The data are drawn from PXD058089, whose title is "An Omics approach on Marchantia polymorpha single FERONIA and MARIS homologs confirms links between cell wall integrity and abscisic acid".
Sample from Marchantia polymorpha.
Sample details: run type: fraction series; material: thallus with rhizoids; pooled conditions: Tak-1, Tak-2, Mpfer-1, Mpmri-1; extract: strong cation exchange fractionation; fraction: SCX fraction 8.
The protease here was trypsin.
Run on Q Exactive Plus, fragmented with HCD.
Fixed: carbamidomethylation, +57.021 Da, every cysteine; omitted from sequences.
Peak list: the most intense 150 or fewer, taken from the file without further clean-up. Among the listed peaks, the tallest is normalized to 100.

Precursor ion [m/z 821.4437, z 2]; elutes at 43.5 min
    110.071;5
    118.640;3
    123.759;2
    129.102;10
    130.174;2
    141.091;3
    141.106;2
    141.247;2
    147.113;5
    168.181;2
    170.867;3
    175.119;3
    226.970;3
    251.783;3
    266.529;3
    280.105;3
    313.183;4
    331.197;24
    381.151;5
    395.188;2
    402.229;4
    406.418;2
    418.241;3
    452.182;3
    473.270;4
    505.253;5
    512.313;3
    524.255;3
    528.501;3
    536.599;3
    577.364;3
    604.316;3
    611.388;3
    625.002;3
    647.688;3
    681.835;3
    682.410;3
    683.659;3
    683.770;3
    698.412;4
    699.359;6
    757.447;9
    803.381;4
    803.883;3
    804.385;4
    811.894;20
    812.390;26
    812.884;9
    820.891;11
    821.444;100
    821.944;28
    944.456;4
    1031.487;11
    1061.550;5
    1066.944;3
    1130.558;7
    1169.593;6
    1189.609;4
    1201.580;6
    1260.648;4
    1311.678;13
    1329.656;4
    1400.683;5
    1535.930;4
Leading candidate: KLAQAVSGGELDAAPSK (confidence 0.99)
Calculated monoisotopic mass: 1640.8733 Da | Precursor error: -0.3 ppm | Bonds covered: 10 of 16 | Taxon: Marchantia polymorpha | Neutral mass: 1640.873 Da
Assignments: y(1)-H2O at 129.102, y(1) at 147.113, y(3)-H2O at 313.183, y(3) at 331.197, y(4) at 402.229, y(5) at 473.270, b(5) at 512.313, b(6) at 611.388, b(7) at 698.412, y(10) at 944.456, y(11) at 1031.487, y(12) at 1130.558, b(12) at 1169.593, y(13) at 1201.580, b(14) at 1311.678, y(14) at 1329.656, y(15) at 1400.683
Likely interfering peptide: QDHAQSLQQVAMQR/2 at m/z 820.40, with y(1) at 175.119, b(3) at 381.151, b(4) at 452.182, y(4) at 505.253, y(5) at 604.316